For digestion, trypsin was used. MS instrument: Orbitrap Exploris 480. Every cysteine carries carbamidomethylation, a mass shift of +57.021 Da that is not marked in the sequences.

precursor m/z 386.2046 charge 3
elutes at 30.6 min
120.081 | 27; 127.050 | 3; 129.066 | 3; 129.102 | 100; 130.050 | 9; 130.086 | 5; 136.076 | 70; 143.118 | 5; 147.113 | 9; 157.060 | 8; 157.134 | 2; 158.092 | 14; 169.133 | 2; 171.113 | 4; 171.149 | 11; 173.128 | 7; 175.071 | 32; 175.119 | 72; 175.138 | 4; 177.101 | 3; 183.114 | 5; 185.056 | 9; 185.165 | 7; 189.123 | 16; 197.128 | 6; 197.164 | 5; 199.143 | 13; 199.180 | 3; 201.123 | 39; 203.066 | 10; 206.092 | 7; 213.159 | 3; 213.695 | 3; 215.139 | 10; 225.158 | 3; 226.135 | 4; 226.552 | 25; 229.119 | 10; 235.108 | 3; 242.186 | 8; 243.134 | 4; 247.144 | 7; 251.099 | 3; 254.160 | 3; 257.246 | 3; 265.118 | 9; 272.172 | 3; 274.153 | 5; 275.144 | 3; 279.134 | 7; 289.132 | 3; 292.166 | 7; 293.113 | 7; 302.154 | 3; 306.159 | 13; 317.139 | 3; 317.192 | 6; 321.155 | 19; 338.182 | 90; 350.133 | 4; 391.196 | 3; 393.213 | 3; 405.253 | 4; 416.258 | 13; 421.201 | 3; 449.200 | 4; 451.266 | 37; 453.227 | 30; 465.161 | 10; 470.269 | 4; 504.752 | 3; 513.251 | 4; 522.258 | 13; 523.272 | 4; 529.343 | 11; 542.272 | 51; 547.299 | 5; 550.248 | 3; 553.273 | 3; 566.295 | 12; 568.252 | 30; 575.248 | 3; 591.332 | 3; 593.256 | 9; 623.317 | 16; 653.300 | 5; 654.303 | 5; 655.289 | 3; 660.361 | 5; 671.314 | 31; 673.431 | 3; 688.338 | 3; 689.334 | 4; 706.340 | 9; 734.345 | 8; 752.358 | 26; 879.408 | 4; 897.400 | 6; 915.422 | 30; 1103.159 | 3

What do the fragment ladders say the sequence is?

Precursor at m/z 386.2046 and 3+, hence neutral mass 1155.592 Da.

The y series goes from the C-terminus, and its starting value is water plus a proton (19.018):
y1 175.119: +156.101 = R
y2 338.182: +163.063 = Y
y3 451.266: +113.084 = L/I
y4 566.295: +115.029 = D
y5 623.317: +57.022 = G
y6 752.358: +129.041 = E
y7 915.422: +163.064 = Y
MH+ - last y ion: 241.18 = possibly K + L/I

For the b series, read from the N-terminus and start from a proton (1.007):
b2 242.186: +241.179 = possibly K + L/I
b3 405.253: +163.067 = Y
b(n) 706.340: +301.087 = possibly D + W
Delta (MH+ - H2O - last b): 432.25 = an unread stretch

Combined: <gap 241.179>YEGDLYR. These steps give only the mass of each gap. L is written for L/I.

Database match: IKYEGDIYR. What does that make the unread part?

241.179 Da is IK, whose residues add up to 241.179.
Peptide mass: 1155.592 Da (calculated).

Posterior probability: 0.99
Peak assignments:
y1 +R	175.119
y2 +Y	338.182
y3 +I	451.266
y3++	226.135
y4 +D	566.295
y5 +G	623.317
y6 +E	752.358
y7 +Y	915.422
y8++ +K	522.258
b2 +IK	242.186
b3 +Y	405.253
b6 +EGD	706.340
y1-NH3	158.092
y2-NH3	321.155
y6-H2O	734.345
y7-H2O	897.400
y8-H2O++	513.251
b2-NH3	225.158
b6-H2O	688.338
int YEG	350.133
int GDIY	449.200
int YEGD	465.161
immonium Y	136.076